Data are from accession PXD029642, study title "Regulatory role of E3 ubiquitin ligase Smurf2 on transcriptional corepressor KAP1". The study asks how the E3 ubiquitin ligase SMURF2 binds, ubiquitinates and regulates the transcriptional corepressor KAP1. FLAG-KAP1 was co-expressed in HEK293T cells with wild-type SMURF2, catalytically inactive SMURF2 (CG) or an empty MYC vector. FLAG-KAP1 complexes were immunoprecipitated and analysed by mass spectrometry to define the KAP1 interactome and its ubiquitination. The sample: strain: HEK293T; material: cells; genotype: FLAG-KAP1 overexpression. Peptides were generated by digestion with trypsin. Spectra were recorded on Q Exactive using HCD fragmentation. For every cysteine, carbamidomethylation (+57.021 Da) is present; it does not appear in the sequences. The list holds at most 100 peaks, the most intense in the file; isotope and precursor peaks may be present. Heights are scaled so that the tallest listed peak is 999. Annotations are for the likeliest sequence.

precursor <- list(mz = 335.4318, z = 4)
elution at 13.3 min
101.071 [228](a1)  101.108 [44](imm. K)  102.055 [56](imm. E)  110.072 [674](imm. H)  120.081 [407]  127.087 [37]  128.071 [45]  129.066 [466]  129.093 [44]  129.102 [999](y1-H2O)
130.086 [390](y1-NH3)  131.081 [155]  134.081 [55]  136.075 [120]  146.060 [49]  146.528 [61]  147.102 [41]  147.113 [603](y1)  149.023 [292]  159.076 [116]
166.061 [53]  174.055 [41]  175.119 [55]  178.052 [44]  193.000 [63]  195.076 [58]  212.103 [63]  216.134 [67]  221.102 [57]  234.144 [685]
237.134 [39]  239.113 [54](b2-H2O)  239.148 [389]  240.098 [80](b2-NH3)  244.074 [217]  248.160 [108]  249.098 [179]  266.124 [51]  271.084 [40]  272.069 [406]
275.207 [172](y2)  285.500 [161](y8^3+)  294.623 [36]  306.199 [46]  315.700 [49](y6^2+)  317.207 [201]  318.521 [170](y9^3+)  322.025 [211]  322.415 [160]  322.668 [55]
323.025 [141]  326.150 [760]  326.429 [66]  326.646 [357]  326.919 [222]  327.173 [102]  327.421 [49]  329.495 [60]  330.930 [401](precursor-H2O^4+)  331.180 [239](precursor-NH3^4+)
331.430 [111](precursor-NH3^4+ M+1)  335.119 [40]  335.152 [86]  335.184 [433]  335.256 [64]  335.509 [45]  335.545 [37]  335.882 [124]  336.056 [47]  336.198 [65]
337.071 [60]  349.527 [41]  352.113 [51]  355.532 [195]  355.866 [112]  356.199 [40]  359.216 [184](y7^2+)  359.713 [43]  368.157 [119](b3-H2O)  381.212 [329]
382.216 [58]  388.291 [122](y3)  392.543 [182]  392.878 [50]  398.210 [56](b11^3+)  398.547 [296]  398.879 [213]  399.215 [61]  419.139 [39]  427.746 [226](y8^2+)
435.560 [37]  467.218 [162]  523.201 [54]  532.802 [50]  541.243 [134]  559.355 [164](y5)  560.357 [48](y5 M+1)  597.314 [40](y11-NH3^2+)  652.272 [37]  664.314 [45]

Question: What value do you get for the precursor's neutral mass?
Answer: (m/z − 1.00728) × 4 = 1337.698 Da.

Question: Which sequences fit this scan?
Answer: QQEVHSAGNIKK, probability 90%

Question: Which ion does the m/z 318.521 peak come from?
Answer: That's y9^3+ at m/z 318.521, in other words the last 9 residues (VHSAGNIKK), charge 3+.

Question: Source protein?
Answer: Zinc finger protein 23 (ZNF23, P17027), residues 89 to 100.

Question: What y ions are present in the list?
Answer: y1, y2, y3, y5, y6, y7, y8 and y9.